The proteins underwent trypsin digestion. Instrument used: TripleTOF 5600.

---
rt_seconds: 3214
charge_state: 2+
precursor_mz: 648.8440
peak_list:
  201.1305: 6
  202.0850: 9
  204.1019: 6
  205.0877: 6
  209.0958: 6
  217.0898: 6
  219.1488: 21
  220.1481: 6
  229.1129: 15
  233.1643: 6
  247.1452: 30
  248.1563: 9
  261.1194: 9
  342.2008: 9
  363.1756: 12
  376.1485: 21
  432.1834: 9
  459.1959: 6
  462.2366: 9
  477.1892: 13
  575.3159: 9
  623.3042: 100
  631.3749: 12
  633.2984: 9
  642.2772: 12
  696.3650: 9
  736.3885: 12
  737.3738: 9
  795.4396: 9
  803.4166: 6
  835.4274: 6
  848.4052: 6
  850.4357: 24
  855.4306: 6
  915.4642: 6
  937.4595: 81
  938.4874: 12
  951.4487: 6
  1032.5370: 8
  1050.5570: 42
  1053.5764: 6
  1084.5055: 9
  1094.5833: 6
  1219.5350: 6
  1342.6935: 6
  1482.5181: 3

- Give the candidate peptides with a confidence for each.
  VFISNIPYDTK (almost certain)

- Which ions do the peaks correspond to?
  219.1488 [a2], 247.1452 [b2], 248.1563 [y2], 376.1485 [internal-PYD], 462.2366 [internal-FISN], 623.3042 [y5], 736.3885 [y6], 850.4357 [y7], 937.4595 [y8], 1032.5370 [y9-H2O], 1050.5570 [y9]

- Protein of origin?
  Myelin expression factor 2 (A0A8L0DT64), residues 141 to 151 (other genes whose proteins hold it: 6).

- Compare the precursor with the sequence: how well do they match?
  With a calculated m/z of 648.8454, the error comes to -2.1 ppm.

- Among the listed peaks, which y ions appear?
  y2, y5, y6, y7, y8 and y9.